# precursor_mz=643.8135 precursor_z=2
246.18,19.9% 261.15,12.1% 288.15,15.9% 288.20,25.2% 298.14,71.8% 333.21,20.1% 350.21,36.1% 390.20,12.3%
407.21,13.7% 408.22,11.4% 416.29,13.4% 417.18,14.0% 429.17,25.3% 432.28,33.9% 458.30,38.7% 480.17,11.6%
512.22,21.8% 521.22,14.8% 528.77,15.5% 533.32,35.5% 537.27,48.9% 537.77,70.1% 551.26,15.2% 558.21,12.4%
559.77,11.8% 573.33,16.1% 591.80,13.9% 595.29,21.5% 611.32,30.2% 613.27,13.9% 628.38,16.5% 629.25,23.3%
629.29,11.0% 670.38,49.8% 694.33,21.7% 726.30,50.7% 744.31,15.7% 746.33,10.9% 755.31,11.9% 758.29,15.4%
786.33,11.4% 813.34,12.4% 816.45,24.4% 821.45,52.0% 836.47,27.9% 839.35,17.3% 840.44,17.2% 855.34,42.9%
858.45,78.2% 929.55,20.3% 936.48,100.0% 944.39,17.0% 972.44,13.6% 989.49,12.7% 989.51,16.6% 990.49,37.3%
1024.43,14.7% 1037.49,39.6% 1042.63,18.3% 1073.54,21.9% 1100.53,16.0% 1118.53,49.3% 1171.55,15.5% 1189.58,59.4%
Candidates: {"PAEMGMHTVSVK": 0.99}
Modifications: none | Elemental formula: C54H91N15O17S2 | Bonds covered: 9 of 11 | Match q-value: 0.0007 | Protein's organism: Mus musculus | Observed mass: 1285.612 Da | Stretches of unproven order: G5-M6, V11-K12
Fragment matches: y2 246.18; TVS internal 288.15; b3 298.14; y3 333.21; y4 432.28; b10-18^2 512.22; b10^2 521.22; y5 533.32; y10-17^2 551.26; y10^2 559.77; y11^2 595.29; y6 670.38; y8-18 840.44; b8 855.34; y8 858.45; y9 989.49; y10-18 1100.53; y10 1118.53; y11-18 1171.55; y11 1189.58

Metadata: Derived from Mus musculus. The study asks how macrophage metabolism and proteome are reprogrammed in two mouse models of beta-globin disorders: Berkeley sickle cell mice (Berk-ss) and beta-thalassemia mice (Hbbth3/+). Both are compared with background C57BL6/J mice. Spleen macrophages, liver macrophages and peripheral blood mononuclear cells were profiled by metabolomics and proteomics. Sample details: material: spleen macrophages; health: beta-thalassemia; genotype: Hbbth3/+ (heterozygous beta1/beta2 globin deletion). The peptides come from proteins digested with trypsin. The peptides were measured on timsTOF Pro 2.